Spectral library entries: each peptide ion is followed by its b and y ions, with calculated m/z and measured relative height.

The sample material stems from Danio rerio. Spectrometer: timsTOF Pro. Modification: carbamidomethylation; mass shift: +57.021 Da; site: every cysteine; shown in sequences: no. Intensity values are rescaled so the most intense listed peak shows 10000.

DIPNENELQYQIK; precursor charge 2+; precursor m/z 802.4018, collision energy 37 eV
(260.197 1694) [y2];
(326.171 4915) [b3];
(388.255 3220) [y3];
(551.319 10000) [y4];
(569.257 7456) [b5];
(679.377 6440) [y5];
(792.461 3728) [y6];
(812.342 3389) [b7];
(921.504 7627) [y7];
(925.426 7290) [b8];
(1035.547 3389) [y8];
(1053.485 5083) [b9];
(1164.589 3560) [y9];
(1278.632 3052) [y10];
(1375.685 1864) [y11]

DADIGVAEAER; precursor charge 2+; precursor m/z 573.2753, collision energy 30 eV
(302.098 10000) [b3];
(304.162 3718) [y2];
(375.199 3076) [y3];
(472.204 4871) [b5];
(504.241 6538) [y4];
(571.272 3975) [b6];
(575.278 7690) [y5];
(642.309 1794) [b7];
(674.347 4358) [y6];
(731.368 8716) [y7];
(842.389 3589) [b9];
(844.452 2820) [y8];
(959.479 1154) [y9];
(1030.516 1154) [y10]

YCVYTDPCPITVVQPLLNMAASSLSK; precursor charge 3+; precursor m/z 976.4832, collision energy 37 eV
(324.101 5287) [b2];
(347.229 3556) [y3];
(423.170 5478) [b3];
(434.261 2500) [y4];
(521.293 4806) [y5];
(586.233 5384) [b4];
(592.330 6246) [y6];
(616.339 4806) [y12++];
(663.367 10000) [y7];
(680.369 5093) [y13++];
(687.281 2403) [b5];
(729.903 865) [y14++];
(779.437 4228) [y15++];
(794.408 3556) [y8];
(802.308 5000) [b6];
(829.961 3653) [y16++];
(899.360 1922) [b7];
(908.451 4134) [y9];
(935.029 5000) [y18++];
(1015.045 3461) [y19++];
(1021.535 4519) [y10];
(1059.391 7496) [b8];
(1063.571 2211) [y20++];
(1121.084 4325) [y21++];
(1134.619 2019) [y11];
(1156.444 865) [b9];
(1171.608 865) [y22++];
(1231.672 3076) [y12];
(1269.528 2114) [b10];
(1359.730 865) [y13];
(1370.576 2979) [b11]

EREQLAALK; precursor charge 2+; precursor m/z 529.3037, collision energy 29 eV
(260.197 8853) [y2];
(331.234 1639) [y3];
(402.271 3279) [y4];
(543.252 6724) [b4];
(656.336 6885) [b5];
(727.373 10000) [b6];
(772.456 4753) [y7];
(798.410 6558) [b7];
(911.495 8687) [b8]